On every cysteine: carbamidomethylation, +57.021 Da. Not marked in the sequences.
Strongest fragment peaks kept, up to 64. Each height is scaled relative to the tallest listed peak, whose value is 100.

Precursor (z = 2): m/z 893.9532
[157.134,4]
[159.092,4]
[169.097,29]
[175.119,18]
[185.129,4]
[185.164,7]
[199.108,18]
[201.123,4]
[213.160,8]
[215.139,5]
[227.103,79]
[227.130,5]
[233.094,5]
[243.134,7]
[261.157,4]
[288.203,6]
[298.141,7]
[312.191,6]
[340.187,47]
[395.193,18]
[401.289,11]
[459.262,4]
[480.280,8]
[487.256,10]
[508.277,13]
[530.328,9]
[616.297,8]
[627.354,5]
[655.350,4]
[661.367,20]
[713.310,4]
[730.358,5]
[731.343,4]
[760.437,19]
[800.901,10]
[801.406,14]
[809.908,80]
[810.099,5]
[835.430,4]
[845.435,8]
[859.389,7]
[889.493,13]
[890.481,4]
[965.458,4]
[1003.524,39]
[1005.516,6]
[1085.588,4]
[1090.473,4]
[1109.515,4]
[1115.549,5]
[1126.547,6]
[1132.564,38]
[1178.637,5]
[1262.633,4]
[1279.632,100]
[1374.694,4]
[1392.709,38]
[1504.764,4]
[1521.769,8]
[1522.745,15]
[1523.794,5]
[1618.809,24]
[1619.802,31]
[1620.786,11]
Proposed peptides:
- PAPEIFENEVMELLR (0.99)
Modified residues: none; Monoisotopic mass: 1785.8971 Da; Precursor error: -3.0 ppm; Explained intensity: 82%; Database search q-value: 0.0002; Protein match: Succinate dehydrogenase assembly factor 2, mitochondrial (Sdhaf2, A0A8C2MKQ9); Protein's organism: Cricetulus griseus; Measured neutral mass: 1785.892 Da
Annotated peaks: 169.097 -> b2 | 175.119 -> y1 | 199.108 -> PE-CO internal | 215.139 -> EI-CO internal | 227.103 -> PE internal | 243.134 -> EI internal | 261.157 -> IF internal | 288.203 -> y2 | 298.141 -> APE internal | 340.187 -> PEI internal | 395.193 -> b4 | 401.289 -> y3 | 480.280 -> a5 | 487.256 -> PEIF internal | 508.277 -> b5 | 530.328 -> y4 | 616.297 -> PEIFE internal | 627.354 -> a6 | 655.350 -> b6 | 661.367 -> y5 | 760.437 -> y6 | 800.901 -> y13-H2O(2+) | 801.406 -> y13-NH3(2+) | 809.908 -> y13(2+) | 845.435 -> y14(2+) | 1003.524 -> y8 | 1109.515 -> b10-NH3 | 1115.549 -> y9-NH3 | 1126.547 -> b10 | 1132.564 -> y9 | 1279.632 -> y10 | 1374.694 -> y11-H2O | 1392.709 -> y11 | 1521.769 -> y12 | 1618.809 -> y13 | 1619.802 -> y13+i

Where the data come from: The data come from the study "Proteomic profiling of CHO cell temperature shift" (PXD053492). The sample under study is from Cricetulus griseus. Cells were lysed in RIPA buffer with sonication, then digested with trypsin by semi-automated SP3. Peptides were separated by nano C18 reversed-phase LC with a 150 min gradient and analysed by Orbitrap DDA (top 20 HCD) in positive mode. Peptides were generated by digestion with trypsin. Run on Orbitrap Eclipse, fragmented with HCD.